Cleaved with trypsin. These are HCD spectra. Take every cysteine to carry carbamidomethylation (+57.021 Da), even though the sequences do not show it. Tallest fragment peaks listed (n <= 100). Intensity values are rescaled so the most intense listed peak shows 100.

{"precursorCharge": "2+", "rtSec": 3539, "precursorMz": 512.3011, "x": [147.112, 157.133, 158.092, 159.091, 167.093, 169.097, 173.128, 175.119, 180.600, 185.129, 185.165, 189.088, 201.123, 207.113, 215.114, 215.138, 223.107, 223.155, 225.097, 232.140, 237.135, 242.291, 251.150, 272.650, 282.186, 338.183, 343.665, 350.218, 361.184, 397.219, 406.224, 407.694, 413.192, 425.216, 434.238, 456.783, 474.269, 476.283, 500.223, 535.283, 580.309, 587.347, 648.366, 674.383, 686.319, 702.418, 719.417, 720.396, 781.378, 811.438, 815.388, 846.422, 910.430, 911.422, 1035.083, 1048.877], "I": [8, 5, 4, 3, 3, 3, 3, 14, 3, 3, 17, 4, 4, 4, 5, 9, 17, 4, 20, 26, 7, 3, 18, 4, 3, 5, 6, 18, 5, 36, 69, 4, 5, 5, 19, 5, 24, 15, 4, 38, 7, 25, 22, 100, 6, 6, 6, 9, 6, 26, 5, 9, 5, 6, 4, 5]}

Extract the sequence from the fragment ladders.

The precursor sits at m/z 512.3011 with charge 2+, so the neutral mass is 1022.588 Da.

y series (read from the C-terminus; start 19.018, water plus a proton):
y1 175.119: +156.101 = R
y2 232.140: +57.021 = G
y3 361.184: +129.044 = E
y4 474.269: +113.085 = L/I
y5 587.347: +113.078 = L/I
y6 674.383: +87.036 = S
y7 811.438: +137.055 = H
Between the last y ion and the whole peptide (MH+): 212.16 = maybe L/I + V; order not shown

The steps fix <212.16>HSLLEGR, where a mass stands for residues that they leave open. Mass does not tell L from I, so L stands for either.

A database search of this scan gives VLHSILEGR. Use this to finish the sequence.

The gap of 212.16 is VL, calculated 212.152.
Total: 1022.587 Da calculated, 1022.588 Da from the precursor.

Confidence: 99%
Fragment annotation: 158.092 = y1-NH3, 173.128 = internal-SI-CO, 175.119 = y1, 185.165 = a2, 201.123 = internal-SI, 215.114 = y2-NH3, 223.155 = internal-LH-CO, 225.097 = internal-HS, 232.140 = y2, 251.150 = internal-LH, 338.183 = internal-LHS, 350.218 = b3, 361.184 = y3, 397.219 = y7-H2O++, 406.224 = y7++, 474.269 = y4, 587.347 = y5, 674.383 = y6, 811.438 = y7